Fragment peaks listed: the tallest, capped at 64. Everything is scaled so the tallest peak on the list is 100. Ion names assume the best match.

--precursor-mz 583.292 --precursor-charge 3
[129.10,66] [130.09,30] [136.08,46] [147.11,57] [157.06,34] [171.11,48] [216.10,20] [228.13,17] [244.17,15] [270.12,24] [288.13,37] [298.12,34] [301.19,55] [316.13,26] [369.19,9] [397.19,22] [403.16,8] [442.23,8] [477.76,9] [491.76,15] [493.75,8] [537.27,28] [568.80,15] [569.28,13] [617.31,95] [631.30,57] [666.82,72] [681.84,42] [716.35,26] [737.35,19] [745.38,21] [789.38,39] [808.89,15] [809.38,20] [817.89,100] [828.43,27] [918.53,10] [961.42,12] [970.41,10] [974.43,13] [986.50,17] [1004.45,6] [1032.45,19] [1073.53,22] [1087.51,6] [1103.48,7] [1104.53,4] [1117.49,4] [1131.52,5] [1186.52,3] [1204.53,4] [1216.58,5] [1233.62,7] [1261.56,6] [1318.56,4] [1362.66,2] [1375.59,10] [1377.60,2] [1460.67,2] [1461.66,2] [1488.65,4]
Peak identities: 817.89: y15^2; 617.31: y11^2; 129.10: y1-H2O; 147.11: y1; 171.11: b2; 681.84: y12^2; 789.38: y14^2; 130.09: y1-NH3; 809.38: y15-NH3^2; 737.35: y13-NH3^2; 808.89: y15-H2O^2; 1233.62: y11; 1362.66: y12
Proposed sequence: LGSQEPERADFGSNIK (prob. 90%)
Elemental formula: C74H118N22O27 | Intensity explained: 40% | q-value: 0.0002 | Residues whose order the peaks leave open: S3-Q4, P6-I15

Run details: The sample derives from Mus musculus. Recorded for this sample: material: nuclear extract; extract: GFP-trap immunoprecipitate. Proteins were cut into peptides with trypsin. Acquisition details: instrument Q Exactive HF-X, fragmentation HCD.